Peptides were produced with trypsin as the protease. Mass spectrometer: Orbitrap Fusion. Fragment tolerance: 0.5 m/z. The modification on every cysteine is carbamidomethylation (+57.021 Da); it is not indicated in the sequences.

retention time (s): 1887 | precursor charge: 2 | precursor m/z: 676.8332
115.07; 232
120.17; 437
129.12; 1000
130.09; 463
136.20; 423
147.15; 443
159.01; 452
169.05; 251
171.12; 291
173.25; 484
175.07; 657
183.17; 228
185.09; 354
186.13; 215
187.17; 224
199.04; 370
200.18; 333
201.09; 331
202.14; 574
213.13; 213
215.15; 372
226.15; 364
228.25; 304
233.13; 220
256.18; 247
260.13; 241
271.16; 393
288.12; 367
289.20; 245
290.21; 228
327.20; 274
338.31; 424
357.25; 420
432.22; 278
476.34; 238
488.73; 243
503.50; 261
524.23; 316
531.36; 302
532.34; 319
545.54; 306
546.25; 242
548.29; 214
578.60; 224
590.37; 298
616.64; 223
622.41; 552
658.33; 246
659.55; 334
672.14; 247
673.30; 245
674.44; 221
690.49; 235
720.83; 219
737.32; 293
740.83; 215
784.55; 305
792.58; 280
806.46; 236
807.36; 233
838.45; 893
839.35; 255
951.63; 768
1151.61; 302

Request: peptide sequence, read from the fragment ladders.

Charge 2+ and m/z 676.8332 put the neutral mass of the precursor at 1351.652 Da.

y series (read from the C-terminus; start 19.018, water plus a proton):
y1 175.07: +156.05 = R
y2 338.31: +163.24 = Y
y4 622.41: +284.10 = perhaps F + H, or H + M(+15.99), or K/Q + R (order unknown)
y5 737.32: +114.91 = D
y6 838.45: +101.13 = T
y7 951.63: +113.18 = L/I
y9 1151.61: +199.98 = perhaps A + E, or L/I + S, or T + V (order unknown)
MH+ exceeds the last y ion by 201.05, corresponding to perhaps N + S (order unknown)

b series from the N-terminal end, starting value H+ (1.007):
b2 202.14: +201.13 = perhaps N + S (order unknown)
b3 289.20: +87.06 = S

Between the cleavages of b 289.20 and y 951.63, by the precursor mass: 112.84 = L/I

What the steps support is [201.13 Da]SLLTD[284.10 Da]YR; they leave the rest open. Read L as L or I.

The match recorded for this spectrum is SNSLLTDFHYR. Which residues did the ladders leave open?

Gap 201.13 -> SN (201.075)
Gap 284.10 -> FH (284.127)
Calculated mass 1351.652 Da; observed 1351.652 Da.

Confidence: 99%
Fragment ions: 120.17 F immonium, 136.20 Y immonium, 175.07 y1, 185.09 b2-NH3, 202.14 b2, 271.16 b3-H2O, 289.20 b3, 338.31 y2, 476.34 y7++, 622.41 y4, 737.32 y5, 838.45 y6, 839.35 y6 isotope, 951.63 y7, 1151.61 y9